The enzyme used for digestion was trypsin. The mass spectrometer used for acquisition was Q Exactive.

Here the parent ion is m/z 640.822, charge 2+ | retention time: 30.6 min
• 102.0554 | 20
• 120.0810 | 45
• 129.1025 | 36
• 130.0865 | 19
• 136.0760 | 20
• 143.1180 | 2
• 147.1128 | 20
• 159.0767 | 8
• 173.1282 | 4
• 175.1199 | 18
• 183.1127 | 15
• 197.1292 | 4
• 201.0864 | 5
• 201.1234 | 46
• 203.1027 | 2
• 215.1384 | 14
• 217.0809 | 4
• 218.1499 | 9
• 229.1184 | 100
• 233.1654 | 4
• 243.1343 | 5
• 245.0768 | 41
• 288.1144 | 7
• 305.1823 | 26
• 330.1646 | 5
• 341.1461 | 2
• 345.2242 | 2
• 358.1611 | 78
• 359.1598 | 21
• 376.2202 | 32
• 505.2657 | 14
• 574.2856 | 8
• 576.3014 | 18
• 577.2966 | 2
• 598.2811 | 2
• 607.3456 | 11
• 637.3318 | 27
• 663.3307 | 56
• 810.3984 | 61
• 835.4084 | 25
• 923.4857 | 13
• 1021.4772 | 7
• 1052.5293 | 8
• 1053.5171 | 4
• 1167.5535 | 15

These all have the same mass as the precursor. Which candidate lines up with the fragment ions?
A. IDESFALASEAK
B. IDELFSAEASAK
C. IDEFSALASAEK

Pick B, IDELFSAEASAK. Ion matches (b and y): 8 for A, 13 for B and 7 for C.

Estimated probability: 0.99
What each peak is: 229.1184 b2, 358.1611 b3, 810.3984 y8, 663.3307 y7, 201.1234 a2, 120.0810 imm F, 245.0768 int. DE, 129.1025 y1-H2O, 376.2202 y4, 305.1823 y3, 147.1128 y1, 102.0554 imm E, 130.0865 y1-NH3, 576.3014 y6, 1167.5535 y11, 505.2657 y5, 215.1384 int. EL-CO, 923.4857 y9, 218.1499 y2, 159.0767 int. SA, 1052.5293 y10, 243.1343 int. EL, 330.1646 a3, 201.0864 int. AE, 217.0809 int. DE-CO